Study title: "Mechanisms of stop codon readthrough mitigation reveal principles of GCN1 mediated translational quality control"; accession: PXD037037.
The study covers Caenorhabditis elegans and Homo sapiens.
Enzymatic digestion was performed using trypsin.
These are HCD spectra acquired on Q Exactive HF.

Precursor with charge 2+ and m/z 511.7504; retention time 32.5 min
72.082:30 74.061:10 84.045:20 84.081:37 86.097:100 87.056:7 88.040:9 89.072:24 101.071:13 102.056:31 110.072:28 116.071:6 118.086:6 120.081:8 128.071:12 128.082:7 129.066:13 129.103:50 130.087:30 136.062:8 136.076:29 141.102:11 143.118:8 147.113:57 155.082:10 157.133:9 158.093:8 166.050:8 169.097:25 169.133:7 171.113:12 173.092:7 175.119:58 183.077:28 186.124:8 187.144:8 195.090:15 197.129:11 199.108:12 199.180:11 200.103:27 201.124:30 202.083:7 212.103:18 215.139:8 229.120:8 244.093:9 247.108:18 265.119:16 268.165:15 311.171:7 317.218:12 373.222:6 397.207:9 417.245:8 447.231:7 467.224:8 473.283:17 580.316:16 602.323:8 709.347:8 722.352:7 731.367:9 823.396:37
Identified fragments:
86.097	L/I immonium
175.119	y1
823.396	y6
102.056	E immonium
136.076	Y immonium
183.077	b2-NH3
200.103	b2
84.045	E-H2O immonium
580.316	y4
101.071	Q immonium
417.245	y3
709.347	y5
467.224	y7-H2O++
158.093	y1-NH3
87.056	N immonium
Proposed sequence: AQNEYLER
Reliability: 98%
Mods: none
Chemical formula: C43H67N13O16
Precursor error: +3.3 ppm
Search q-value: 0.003
Protein match: 18S rRNA aminocarboxypropyltransferase (CELE_F52C12.2, Q95X18)
Residues: 220-227
Measured neutral mass: 1021.486 Da